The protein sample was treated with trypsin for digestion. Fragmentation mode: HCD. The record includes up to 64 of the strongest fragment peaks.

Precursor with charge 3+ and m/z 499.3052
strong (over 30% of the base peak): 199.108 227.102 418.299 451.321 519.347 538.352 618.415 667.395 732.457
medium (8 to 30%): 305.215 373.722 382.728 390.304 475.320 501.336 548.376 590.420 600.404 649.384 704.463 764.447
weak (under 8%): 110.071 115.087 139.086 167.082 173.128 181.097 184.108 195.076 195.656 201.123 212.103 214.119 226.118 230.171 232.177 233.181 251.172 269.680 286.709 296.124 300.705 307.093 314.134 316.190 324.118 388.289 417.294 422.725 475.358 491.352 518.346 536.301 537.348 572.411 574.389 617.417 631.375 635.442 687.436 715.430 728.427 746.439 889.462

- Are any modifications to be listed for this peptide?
  Yes: a TMTpro tag on the N-terminus and a TMTpro tag on K8.

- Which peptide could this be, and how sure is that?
  [TMTpro]-ITVNPESK[TMTpro], probability 99%

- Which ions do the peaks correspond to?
  538.352 (y2); 519.347 (b2); 732.457 (b4); 418.299 (b1); 618.415 (b3); 667.395 (y3); 199.108 (internal PE-28); 451.321 (y1); 227.102 (internal PE); 501.336 (b2-18); 764.447 (y4); 649.384 (y3-18); 382.728 (y4^2); 305.215 (whole tag); 390.304 (a1); 600.404 (b3-18); 590.420 (a3); 373.722 (y4-18^2); 704.463 (a4); 214.119 (internal VN); 746.439 (y4-18); 314.134 (internal PES); 212.103 (internal NP); 491.352 (a2); 173.128 (internal TV-28); 715.430 (b4-17); 201.123 (internal TV); 296.124 (internal PES-18); 269.680 (y2^2); 184.108 (internal NP-28)

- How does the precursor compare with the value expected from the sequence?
  A theoretical m/z of 499.3040 puts the error at +2.3 ppm.